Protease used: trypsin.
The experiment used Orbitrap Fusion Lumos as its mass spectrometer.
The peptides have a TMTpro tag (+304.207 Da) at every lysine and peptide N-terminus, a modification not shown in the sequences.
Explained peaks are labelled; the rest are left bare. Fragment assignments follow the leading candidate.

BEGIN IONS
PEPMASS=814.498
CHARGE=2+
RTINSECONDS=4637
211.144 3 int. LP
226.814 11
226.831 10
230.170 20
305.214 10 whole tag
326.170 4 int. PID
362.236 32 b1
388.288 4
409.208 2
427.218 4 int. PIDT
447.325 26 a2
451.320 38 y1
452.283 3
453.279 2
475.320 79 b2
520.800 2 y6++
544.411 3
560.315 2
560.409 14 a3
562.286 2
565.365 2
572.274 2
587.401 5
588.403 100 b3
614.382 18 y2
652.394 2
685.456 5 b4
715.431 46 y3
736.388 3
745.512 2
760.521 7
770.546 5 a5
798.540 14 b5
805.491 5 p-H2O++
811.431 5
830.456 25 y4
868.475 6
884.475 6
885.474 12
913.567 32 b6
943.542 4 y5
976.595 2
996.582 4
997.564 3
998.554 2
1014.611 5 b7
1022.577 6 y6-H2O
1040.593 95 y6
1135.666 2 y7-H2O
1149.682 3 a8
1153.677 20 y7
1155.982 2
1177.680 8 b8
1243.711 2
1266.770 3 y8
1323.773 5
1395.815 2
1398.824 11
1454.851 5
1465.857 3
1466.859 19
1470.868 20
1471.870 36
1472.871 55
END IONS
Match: GILPIDTYK 99%
Modified residues: only the fixed ones | Calculated monoisotopic mass: 1626.9842 Da | Explained intensity: 68% | Bonds covered: 8 of 8 | Neutral mass: 1626.981 Da